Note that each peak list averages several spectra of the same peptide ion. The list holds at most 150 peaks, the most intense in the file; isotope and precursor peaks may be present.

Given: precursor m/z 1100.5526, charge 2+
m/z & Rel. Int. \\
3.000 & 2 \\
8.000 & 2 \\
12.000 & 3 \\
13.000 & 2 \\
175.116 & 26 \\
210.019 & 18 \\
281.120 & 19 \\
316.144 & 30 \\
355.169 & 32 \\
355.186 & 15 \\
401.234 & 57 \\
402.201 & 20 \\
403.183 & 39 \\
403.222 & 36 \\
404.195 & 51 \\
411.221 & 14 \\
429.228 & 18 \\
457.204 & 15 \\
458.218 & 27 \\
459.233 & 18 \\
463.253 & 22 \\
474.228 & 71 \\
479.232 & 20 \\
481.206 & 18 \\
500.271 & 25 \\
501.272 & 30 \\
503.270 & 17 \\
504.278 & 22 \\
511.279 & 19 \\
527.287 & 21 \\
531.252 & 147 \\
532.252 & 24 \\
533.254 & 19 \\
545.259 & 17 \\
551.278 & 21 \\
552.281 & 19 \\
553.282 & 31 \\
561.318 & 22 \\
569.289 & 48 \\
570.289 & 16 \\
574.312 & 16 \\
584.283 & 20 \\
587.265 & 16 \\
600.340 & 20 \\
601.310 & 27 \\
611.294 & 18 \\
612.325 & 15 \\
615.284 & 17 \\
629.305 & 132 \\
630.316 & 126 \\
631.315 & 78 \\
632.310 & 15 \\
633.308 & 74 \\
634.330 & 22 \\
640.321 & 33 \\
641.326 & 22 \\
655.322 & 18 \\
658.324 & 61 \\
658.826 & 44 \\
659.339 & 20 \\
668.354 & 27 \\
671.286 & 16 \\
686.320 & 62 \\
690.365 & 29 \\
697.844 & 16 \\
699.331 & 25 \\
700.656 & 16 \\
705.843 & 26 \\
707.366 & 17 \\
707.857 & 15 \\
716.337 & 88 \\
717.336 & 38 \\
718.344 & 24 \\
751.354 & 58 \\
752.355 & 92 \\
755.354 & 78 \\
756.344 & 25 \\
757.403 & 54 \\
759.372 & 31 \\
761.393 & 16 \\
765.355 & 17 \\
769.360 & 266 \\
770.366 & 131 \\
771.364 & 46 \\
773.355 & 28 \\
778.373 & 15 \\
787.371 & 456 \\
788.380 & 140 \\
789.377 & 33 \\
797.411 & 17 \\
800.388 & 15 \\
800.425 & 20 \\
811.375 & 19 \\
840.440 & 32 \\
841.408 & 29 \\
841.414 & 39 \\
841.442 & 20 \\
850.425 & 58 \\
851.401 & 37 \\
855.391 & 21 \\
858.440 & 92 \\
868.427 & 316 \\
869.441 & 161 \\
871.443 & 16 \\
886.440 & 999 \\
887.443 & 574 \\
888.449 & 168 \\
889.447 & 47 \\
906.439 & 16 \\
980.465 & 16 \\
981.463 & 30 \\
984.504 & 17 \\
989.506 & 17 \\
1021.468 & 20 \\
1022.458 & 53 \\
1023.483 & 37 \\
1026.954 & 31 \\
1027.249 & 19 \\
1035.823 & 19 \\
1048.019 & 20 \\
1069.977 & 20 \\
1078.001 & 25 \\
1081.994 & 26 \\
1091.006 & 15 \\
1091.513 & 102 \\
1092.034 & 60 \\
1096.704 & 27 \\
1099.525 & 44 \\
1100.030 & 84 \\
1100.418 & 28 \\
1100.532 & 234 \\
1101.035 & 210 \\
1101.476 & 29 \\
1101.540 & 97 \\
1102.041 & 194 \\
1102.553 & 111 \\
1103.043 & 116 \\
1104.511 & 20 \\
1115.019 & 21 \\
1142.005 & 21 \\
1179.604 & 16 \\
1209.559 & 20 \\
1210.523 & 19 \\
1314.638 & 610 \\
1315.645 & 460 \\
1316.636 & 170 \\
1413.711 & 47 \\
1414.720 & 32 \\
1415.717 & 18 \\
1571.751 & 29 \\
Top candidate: DLSIAESAVPPVDSSVETEVR [near certain]
Intensity explained: 67%; Bonds covered: 13 of 20; Order taken from the database: D1-S3, P10-V12, S14-V16, E19-V20
Fragment matches: {"175.116": "y1", "316.144": "b3", "355.186": "SAVP internal", "401.234": "a4", "403.183": "SSVE internal", "403.222": "y3", "411.221": "b4-H2O", "429.228": "b4", "500.271": "b5", "504.278": "y4", "601.310": "a6", "611.294": "b6-H2O", "629.305": "b6", "633.308": "y5", "707.366": "y13^2", "707.857": "y13^2 isotope", "716.337": "b7", "717.336": "b7 isotope", "718.344": "b7 2nd isotope", "759.372": "a8", "769.360": "b8-H2O", "770.366": "b8-H2O isotope", "771.364": "b8-H2O 2nd isotope", "787.371": "b8", "788.380": "b8 isotope", "789.377": "b8 2nd isotope", "858.440": "a9", "868.427": "b9-H2O", "869.441": "b9-H2O isotope", "886.440": "b9", "887.443": "b9 isotope", "888.449": "b9 2nd isotope", "889.447": "b9 3rd isotope", "906.439": "y8", "1021.468": "y9", "1091.513": "precursor-H2O^2", "1092.034": "precursor-NH3^2", "1100.532": "precursor^2", "1101.035": "precursor^2 isotope", "1101.540": "precursor^2 2nd isotope", "1102.041": "precursor^2 3rd isotope", "1179.604": "b12", "1314.638": "y12", "1315.645": "y12 isotope", "1316.636": "y12 2nd isotope", "1413.711": "y13", "1414.720": "y13 isotope", "1415.717": "y13 2nd isotope", "1571.751": "y15"}

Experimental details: The sample derives from Zea mays. Peptide fragmentation: CID.